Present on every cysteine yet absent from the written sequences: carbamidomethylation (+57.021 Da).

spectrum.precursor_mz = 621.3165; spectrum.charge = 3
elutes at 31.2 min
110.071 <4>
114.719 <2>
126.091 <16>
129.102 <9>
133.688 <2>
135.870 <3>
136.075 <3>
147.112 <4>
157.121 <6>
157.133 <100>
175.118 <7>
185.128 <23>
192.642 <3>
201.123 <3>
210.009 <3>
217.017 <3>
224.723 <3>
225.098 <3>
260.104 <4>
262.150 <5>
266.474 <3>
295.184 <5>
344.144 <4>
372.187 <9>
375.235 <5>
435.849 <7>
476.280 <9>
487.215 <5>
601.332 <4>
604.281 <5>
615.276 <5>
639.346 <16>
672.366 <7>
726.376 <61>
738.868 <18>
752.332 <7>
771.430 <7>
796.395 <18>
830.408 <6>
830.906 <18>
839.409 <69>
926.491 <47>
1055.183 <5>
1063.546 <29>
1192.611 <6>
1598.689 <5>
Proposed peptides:
1. AISNK[+42.0106]DQHSISYTLSR (98%)
Formula: C79H128N24O28
Explained intensity: 75%
Bonds covered: 10 of 15
From protein: E3 ubiquitin-protein ligase pellino homolog 1 (PELI1, Q96FA3)
Location: 68-83
Organism: Homo sapiens
Precursor neutral mass: 1860.928 Da
Residues whose order the peaks leave open: A1-I2, S3-N4, K5-Q7, S9-I10
Peak identities: 175.12 -> y1 | 262.15 -> y2 | 375.24 -> y3 | 476.28 -> y4 | 639.35 -> y5 | 726.38 -> y6 | 926.49 -> y8 | 1063.55 -> y9 | 738.87 -> y12^2 | 839.41 -> y14^2 | 185.13 -> b2 | 830.41 -> y14-H2O^2 | 157.13 -> a2 | 201.12 -> int. IS | 225.10 -> int. HS | 372.19 -> int. SNK[+42.0106] | 487.22 -> int. SNK[+42.0106]D | 110.07 -> Imm-H | 126.09 -> Imm-K(ac)-NH3 | 136.08 -> Imm-Y

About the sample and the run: This one is from Homo sapiens. Peptides were produced with trypsin as the protease. Fragmentation by HCD.